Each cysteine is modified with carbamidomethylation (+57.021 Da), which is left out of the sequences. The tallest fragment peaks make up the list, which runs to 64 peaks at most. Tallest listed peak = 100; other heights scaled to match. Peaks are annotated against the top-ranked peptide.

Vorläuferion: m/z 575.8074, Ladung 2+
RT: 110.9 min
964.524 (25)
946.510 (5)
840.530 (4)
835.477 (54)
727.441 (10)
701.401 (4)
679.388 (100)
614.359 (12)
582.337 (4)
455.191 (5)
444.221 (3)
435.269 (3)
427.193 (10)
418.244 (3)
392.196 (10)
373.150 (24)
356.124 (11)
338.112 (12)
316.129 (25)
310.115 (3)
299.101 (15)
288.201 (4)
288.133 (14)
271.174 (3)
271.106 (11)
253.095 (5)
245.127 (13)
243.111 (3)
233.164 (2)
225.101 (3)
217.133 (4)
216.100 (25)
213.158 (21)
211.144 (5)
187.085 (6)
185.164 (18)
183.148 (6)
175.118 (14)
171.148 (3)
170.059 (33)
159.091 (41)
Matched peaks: 288.201 (y2) | 435.269 (y3) | 582.337 (y4) | 679.388 (y5) | 835.477 (y7) | 418.244 (y7(2+)) | 964.524 (y8) | 316.129 (b2) | 373.150 (b3) | 271.174 (y2-NH3) | 946.510 (y8-H2O) | 288.133 (a2) | 217.133 (internal PF-CO) | 245.127 (internal PF) | 392.196 (internal PFF) | 159.091 (W immonium)
Best candidate: WEGVPFFVR(me)
Chance of being right: 65%
Observed mass: 1149.600 Da

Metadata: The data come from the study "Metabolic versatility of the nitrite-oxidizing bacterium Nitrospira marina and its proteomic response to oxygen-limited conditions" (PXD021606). Species of origin: Nitrospira marina Nb-295. Recorded for this sample: strain: Nb-295; material: cells. Proteins were subjected to digestion with trypsin. Instrument | Q Exactive.